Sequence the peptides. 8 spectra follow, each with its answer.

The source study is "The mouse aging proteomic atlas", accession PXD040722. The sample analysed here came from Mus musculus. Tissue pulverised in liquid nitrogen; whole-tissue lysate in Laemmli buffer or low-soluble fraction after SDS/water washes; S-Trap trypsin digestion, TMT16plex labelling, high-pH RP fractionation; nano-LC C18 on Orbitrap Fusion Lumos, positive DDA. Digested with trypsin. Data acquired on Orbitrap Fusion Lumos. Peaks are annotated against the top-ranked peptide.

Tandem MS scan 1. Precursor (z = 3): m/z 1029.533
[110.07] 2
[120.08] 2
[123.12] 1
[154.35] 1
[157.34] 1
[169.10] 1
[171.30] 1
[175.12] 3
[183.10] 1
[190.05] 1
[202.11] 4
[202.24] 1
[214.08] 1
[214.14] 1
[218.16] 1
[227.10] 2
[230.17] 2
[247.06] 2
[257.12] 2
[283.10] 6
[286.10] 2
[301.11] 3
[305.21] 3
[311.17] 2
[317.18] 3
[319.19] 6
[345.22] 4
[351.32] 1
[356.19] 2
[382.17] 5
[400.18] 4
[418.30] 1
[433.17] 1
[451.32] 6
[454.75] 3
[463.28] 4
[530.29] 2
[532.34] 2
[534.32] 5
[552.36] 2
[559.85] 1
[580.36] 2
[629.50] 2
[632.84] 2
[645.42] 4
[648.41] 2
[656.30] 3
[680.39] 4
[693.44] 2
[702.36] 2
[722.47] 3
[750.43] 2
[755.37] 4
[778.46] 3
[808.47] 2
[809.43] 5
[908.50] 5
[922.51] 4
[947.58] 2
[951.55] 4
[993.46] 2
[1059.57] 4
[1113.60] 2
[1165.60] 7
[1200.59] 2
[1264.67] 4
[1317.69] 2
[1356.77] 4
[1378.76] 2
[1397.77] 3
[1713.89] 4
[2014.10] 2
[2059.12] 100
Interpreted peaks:
| m/z | ion |
|---|---|
| 451.32 | y1 |
| 580.36 | y2 |
| 693.44 | y3 |
| 808.47 | y4 |
| 922.51 | y5 |
| 1059.57 | y6 |
| 530.29 | y6^2 |
| 1397.77 | y10 |
| 418.30 | b1 |
| 680.39 | b3 |
| 809.43 | b4 |
| 908.50 | b5 |
| 1165.60 | b7 |
| 1264.67 | b8 |
| 110.07 | imm(H) |
| 120.08 | imm(F) |
| 305.21 | tag ion |
Rank 1: [+304.2071]-LFDEVQEVIYC[+45.9877]PAAVHNDLEK[+304.2071] 90%
Organism: Mus musculus

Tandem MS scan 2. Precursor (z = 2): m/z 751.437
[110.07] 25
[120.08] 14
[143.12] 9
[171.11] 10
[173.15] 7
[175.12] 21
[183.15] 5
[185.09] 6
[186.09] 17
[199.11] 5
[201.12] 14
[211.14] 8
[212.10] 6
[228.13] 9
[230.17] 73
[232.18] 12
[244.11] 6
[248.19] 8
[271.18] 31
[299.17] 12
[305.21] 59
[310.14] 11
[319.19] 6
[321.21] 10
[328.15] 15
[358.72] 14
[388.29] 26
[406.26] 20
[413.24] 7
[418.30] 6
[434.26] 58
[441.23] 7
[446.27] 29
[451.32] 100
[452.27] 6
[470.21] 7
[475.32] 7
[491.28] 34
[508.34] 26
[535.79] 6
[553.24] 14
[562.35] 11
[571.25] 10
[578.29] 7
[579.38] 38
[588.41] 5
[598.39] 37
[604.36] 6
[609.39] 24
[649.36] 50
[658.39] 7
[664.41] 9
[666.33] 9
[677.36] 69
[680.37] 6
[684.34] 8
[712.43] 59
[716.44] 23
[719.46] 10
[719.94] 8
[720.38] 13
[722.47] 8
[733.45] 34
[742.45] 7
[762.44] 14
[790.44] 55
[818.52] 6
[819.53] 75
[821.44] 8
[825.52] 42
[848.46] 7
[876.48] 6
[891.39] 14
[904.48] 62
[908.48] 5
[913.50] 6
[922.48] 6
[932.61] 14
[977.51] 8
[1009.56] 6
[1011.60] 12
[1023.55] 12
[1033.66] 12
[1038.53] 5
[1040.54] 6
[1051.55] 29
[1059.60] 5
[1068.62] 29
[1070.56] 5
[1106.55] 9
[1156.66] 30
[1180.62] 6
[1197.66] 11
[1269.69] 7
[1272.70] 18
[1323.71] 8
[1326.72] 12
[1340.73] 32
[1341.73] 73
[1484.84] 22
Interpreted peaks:
| m/z | ion |
|---|---|
| 451.32 | y1 |
| 598.39 | y2 |
| 712.43 | y3 |
| 825.52 | y4 |
| 1011.60 | y5 |
| 1068.62 | y6 |
| 434.26 | b1 |
| 491.28 | b2 |
| 677.36 | b3 |
| 790.44 | b4 |
| 904.48 | b5 |
| 1051.55 | b6 |
| 406.26 | a1 |
| 649.36 | a3 |
| 762.44 | a4 |
| 1023.55 | a6 |
| 120.08 | imm(F) |
| 305.21 | tag ion |
Rank 1: [+304.2071]-EGWLNFK[+304.2071] 99%
Elemental formula: C59[13C]14H110N12[15N]4O17; Monoisotopic mass: 1500.8586 Da; Bond coverage: 6 of 6; Organism: Mus musculus

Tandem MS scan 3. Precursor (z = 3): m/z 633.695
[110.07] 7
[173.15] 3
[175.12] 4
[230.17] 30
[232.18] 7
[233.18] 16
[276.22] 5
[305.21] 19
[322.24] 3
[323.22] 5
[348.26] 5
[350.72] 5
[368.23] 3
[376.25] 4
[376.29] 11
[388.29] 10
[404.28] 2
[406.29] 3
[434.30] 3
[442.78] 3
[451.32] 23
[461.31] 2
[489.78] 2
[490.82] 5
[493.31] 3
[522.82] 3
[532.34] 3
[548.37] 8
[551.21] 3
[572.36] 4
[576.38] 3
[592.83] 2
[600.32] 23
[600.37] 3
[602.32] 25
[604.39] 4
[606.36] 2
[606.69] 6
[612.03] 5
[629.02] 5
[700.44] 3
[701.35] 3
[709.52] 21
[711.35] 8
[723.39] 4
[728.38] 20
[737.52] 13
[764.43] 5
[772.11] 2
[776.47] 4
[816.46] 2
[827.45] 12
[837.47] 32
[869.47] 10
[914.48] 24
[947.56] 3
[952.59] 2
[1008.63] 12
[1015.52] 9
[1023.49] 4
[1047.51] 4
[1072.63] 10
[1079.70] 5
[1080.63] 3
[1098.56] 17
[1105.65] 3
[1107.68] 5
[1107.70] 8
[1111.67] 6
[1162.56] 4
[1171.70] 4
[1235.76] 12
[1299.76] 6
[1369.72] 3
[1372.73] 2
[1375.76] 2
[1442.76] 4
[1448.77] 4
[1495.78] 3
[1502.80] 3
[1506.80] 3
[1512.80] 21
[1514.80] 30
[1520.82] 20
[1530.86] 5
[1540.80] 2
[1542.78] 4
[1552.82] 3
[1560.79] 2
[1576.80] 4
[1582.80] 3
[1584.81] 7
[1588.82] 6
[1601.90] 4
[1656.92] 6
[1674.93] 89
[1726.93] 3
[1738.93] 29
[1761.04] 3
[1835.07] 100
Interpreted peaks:
| m/z | ion |
|---|---|
| 451.32 | y1 |
| 600.32 | y2 |
| 728.38 | y3 |
| 827.45 | y4 |
| 914.48 | y5 |
| 1015.52 | y6 |
| 1162.56 | y7 |
| 737.52 | b1 |
| 442.78 | b2^2 |
| 493.31 | b3^2 |
| 1072.63 | b4 |
| 1171.70 | b5 |
| 1299.76 | b6 |
| 1448.77 | b7 |
| 434.30 | y1-NH3 |
| 711.35 | y3-NH3 |
| 1098.56 | y7-CH4SO |
| 1008.63 | b4-CH4SO |
| 1107.70 | b5-CH4SO |
| 1235.76 | b6-CH4SO |
| 709.52 | a1 |
| 305.21 | tag ion |
Rank 1: [+304.2071]-K[+304.2071]M[+15.9949]TSVQC[+45.9877]K[+304.2071] 90%
Organism: Mus musculus

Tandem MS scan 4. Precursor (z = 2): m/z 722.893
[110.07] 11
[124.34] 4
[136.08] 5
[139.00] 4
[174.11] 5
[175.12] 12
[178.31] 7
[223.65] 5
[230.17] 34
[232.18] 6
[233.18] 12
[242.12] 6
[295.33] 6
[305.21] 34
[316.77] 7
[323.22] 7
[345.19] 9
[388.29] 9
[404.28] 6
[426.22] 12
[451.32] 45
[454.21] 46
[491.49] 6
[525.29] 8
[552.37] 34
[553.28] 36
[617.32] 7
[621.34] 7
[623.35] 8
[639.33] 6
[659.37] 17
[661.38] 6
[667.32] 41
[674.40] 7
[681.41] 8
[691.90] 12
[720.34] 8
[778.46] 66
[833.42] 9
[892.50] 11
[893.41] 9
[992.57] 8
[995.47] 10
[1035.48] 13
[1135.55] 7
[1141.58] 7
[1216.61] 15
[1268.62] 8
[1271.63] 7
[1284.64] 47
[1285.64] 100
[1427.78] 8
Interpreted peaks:
| m/z | ion |
|---|---|
| 451.32 | y1 |
| 552.37 | y2 |
| 681.41 | y3 |
| 778.46 | y4 |
| 892.50 | y5 |
| 454.21 | b1 |
| 553.28 | b2 |
| 667.32 | b3 |
| 893.41 | b5 |
| 426.22 | a1 |
| 525.29 | a2 |
| 639.33 | a3 |
| 305.21 | tag ion |
Rank 1: [+304.2071]-C[+45.9877]VNPETK[+304.2071] 90%
Organism: Mus musculus

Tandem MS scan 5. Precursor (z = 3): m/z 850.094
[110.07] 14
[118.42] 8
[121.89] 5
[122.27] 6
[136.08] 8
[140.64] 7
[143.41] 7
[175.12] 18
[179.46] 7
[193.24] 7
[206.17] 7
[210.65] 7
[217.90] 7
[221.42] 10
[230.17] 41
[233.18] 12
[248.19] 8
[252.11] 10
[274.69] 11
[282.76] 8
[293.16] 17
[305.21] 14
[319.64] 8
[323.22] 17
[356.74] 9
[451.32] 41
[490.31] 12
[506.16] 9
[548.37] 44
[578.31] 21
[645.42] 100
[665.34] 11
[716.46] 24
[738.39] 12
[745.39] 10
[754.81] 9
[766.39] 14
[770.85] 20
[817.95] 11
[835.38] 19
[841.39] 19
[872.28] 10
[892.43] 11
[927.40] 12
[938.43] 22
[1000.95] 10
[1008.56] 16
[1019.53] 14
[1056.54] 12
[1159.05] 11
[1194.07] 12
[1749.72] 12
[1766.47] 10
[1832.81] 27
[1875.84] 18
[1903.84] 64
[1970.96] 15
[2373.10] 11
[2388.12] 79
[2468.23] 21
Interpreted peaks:
| m/z | ion |
|---|---|
| 451.32 | y1 |
| 548.37 | y2 |
| 274.69 | y2^2 |
| 645.42 | y3 |
| 323.22 | y3^2 |
| 716.46 | y4 |
| 1008.56 | y6 |
| 1970.96 | y15 |
| 578.31 | b3 |
| 665.34 | b4 |
| 766.39 | b5 |
| 1019.53 | b8 |
| 770.85 | b12^2 |
| 835.38 | b13^2 |
| 1832.81 | b14 |
| 1903.84 | b15 |
| 1000.95 | b16^2 |
| 738.39 | a5 |
| 1875.84 | a15 |
| 136.08 | imm(Y) |
| 305.21 | tag ion |
Rank 1: [+304.2071]-GSESTGPVTC[+45.9877]RDEYAPPK[+304.2071] 90%
Organism: Mus musculus

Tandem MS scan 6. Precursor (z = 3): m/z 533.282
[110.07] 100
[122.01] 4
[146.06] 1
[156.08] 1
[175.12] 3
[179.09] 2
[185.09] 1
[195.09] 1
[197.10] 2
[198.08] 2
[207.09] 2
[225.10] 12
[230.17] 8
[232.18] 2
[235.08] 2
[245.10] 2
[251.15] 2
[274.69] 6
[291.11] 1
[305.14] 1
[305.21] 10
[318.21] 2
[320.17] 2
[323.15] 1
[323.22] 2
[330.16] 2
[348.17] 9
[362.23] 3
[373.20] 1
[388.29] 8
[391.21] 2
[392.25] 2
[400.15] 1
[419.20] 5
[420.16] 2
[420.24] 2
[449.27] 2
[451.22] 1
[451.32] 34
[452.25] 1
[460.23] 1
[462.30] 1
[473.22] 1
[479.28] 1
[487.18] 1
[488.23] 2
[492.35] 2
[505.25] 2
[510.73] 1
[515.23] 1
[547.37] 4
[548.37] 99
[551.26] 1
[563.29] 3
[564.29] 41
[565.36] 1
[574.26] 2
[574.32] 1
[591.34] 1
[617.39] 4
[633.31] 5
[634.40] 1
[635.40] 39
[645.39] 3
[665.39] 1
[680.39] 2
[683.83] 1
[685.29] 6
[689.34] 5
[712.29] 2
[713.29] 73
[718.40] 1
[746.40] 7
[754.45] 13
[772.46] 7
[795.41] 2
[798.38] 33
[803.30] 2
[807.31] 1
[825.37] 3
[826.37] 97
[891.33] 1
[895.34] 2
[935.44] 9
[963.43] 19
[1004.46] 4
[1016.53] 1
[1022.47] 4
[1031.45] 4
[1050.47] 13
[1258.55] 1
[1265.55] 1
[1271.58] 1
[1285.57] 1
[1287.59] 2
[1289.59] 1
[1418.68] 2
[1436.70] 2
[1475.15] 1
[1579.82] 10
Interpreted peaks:
| m/z | ion |
|---|---|
| 451.32 | y1 |
| 548.37 | y2 |
| 274.69 | y2^2 |
| 635.40 | y3 |
| 318.21 | y3^2 |
| 772.46 | y4 |
| 362.23 | b1 |
| 449.27 | b2 |
| 564.29 | b3 |
| 713.29 | b4 |
| 826.37 | b5 |
| 963.43 | b6 |
| 1050.47 | b7 |
| 574.26 | b8^2 |
| 617.39 | y3-H2O |
| 754.45 | y4-H2O |
| 1016.53 | y6-H2O |
| 473.22 | b6-H2O^2 |
| 685.29 | a4 |
| 798.38 | a5 |
| 935.44 | a6 |
| 1022.47 | a7 |
| 185.09 | int. SP |
| 197.10 | int. HS-CO |
| 207.09 | int. HS-H2O |
| 225.10 | int. HS |
| 251.15 | int. LH |
| 400.15 | int. C[+45.9877]LH |
| 487.18 | int. C[+45.9877]LHS |
| 110.07 | imm(H) |
| 305.21 | tag ion |
Rank 1: [+304.2071]-GSDC[+45.9877]LHSPK[+304.2071] 90%
Organism: Mus musculus

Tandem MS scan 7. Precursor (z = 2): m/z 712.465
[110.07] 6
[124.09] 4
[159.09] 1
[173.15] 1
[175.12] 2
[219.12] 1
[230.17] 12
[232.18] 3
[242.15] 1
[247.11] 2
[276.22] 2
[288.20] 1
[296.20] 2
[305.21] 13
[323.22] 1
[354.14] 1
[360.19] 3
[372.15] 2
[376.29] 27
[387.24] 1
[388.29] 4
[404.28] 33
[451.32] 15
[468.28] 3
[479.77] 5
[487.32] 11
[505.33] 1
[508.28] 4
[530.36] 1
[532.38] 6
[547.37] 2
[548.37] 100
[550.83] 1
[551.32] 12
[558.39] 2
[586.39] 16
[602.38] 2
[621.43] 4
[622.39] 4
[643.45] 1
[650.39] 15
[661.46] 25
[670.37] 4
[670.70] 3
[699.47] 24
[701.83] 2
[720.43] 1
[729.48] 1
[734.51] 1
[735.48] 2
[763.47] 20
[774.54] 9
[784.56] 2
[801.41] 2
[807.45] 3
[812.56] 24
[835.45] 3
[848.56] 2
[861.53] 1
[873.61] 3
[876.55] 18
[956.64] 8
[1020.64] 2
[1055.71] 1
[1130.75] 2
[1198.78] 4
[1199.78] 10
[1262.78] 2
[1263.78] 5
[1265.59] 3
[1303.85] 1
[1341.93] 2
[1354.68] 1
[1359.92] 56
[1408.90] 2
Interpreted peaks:
| m/z | ion |
|---|---|
| 451.32 | y1 |
| 548.37 | y2 |
| 661.46 | y3 |
| 774.54 | y4 |
| 873.61 | y5 |
| 1020.64 | y6 |
| 404.28 | b1 |
| 551.32 | b2 |
| 650.39 | b3 |
| 763.47 | b4 |
| 876.55 | b5 |
| 530.36 | y2-H2O |
| 643.45 | y3-H2O |
| 956.64 | y6-CH4SO |
| 487.32 | b2-CH4SO |
| 586.39 | b3-CH4SO |
| 699.47 | b4-CH4SO |
| 812.56 | b5-CH4SO |
| 376.29 | a1 |
| 622.39 | a3 |
| 735.48 | a4 |
| 848.56 | a5 |
| 219.12 | int. M[+15.9949]V-CO |
| 247.11 | int. M[+15.9949]V |
| 360.19 | int. M[+15.9949]VI |
| 305.21 | tag ion |
Rank 1: [+304.2071]-VM[+15.9949]VILPK[+304.2071] 99%
Elemental formula: C54[13C]14H120N10[15N]4O15S; Monoisotopic mass: 1422.9129 Da; Bond coverage: 6 of 6; Organism: Mus musculus

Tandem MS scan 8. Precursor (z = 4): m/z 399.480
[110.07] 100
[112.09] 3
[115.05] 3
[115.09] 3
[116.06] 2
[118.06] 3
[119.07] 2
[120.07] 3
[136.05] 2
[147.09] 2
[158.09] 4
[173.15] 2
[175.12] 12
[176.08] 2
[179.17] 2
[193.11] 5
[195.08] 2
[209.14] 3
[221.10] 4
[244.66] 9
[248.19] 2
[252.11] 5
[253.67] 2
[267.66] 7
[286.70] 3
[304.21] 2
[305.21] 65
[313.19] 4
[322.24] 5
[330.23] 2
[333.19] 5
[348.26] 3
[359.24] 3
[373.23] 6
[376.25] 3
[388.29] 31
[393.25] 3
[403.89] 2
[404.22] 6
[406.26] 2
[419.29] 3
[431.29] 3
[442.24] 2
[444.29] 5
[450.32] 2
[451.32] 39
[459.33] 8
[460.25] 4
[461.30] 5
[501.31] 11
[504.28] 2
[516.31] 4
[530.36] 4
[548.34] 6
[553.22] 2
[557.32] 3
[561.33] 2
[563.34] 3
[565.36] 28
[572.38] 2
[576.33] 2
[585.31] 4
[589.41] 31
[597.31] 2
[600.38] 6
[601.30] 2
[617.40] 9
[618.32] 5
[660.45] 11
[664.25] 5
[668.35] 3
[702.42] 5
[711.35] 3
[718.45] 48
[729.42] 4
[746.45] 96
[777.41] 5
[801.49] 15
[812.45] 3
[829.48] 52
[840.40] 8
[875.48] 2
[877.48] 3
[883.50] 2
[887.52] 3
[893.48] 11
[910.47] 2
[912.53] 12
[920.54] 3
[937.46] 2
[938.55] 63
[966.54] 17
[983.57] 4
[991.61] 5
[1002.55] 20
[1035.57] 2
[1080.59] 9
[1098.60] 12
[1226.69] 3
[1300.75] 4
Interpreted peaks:
| m/z | ion |
|---|---|
| 451.32 | y1 |
| 565.36 | y2 |
| 702.42 | y3 |
| 617.40 | b3 |
| 746.45 | b4 |
| 893.48 | b5 |
| 548.34 | y2-NH3 |
| 501.31 | b2-NH3 |
| 600.38 | b3-NH3 |
| 729.42 | b4-NH3 |
| 829.48 | b5-CH4SO |
| 966.54 | b6-CH4SO |
| 1080.59 | b7-CH4SO |
| 589.41 | a3 |
| 718.45 | a4 |
| 110.07 | imm(H) |
| 112.09 | imm(R-NH3) |
| 305.21 | tag ion |
Rank 1: [+304.2071]-RGVEM[+15.9949]HNK[+304.2071] 99%
Elemental formula: C55[13C]14H117N17[15N]4O19S; Monoisotopic mass: 1593.8906 Da; Bond coverage: 5 of 7; Organism: Mus musculus